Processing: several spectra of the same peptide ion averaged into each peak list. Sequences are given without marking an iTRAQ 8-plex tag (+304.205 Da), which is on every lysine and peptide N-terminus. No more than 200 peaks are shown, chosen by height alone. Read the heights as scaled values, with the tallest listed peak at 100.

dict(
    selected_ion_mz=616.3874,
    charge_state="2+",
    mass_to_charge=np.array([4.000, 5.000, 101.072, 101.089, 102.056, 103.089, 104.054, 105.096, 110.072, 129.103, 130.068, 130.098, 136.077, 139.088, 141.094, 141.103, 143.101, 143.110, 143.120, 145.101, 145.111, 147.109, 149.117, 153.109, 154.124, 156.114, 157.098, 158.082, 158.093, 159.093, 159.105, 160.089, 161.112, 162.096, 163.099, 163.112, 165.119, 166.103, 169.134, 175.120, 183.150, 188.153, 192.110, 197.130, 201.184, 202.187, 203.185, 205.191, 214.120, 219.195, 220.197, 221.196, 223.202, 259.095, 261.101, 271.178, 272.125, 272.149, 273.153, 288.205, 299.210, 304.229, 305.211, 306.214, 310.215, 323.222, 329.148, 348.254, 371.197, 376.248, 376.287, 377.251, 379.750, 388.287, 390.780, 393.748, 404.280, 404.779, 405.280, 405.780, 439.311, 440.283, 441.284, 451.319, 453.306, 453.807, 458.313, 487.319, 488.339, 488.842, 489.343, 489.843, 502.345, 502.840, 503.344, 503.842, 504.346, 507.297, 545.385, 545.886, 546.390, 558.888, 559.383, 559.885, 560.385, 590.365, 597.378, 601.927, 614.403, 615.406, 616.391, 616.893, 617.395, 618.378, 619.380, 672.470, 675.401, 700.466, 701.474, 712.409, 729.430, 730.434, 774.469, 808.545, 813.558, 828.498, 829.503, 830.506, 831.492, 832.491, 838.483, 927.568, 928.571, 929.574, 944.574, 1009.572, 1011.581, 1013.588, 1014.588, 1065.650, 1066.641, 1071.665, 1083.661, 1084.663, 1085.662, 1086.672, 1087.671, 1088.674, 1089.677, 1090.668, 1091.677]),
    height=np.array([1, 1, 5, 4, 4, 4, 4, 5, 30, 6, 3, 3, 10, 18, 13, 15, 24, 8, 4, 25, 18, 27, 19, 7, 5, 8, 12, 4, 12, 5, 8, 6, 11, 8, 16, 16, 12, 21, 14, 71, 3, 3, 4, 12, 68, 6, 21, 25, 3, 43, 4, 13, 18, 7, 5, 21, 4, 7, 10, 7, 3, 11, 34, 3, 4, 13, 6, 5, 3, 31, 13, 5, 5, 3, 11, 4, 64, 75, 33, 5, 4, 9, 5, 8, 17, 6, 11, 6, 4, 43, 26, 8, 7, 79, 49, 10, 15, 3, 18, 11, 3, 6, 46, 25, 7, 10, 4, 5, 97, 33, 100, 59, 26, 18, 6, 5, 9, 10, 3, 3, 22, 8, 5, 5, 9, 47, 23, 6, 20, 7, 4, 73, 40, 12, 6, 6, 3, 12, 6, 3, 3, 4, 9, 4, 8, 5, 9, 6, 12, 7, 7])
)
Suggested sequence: VVDGVGILR
P(correct): 99%
Calculated mass: 1230.7603 Da
Backbone bonds with an ion: 8 of 8
Taxon: Escherichia coli
Residues the ladder does not order: none
Fragment annotation:
175.120 y1
288.205 y2
458.313 y4
614.403 y6
729.430 y7
828.498 y8
404.280 b1
618.378 b3
675.401 b4
774.469 b5
831.492 b6
944.574 b7
158.093 y1-NH3
271.178 y2-NH3
597.378 y6-NH3
712.409 y7-NH3
376.287 a1
616.391 parent++
214.120 GVG internal
272.125 VDG internal
329.148 DGVG internal
371.197 VDGV internal
305.211 cleaved tag
306.214 cleaved tag isotope
405.280 b1 isotope
615.406 y6 isotope
616.893 parent++ isotope
617.395 parent++ 2nd isotope
619.380 b3 isotope
730.434 y7 isotope
829.503 y8 isotope
830.506 y8 2nd isotope
832.491 b6 isotope

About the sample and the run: The sample comes from Escherichia coli. Fragmentation was done with HCD.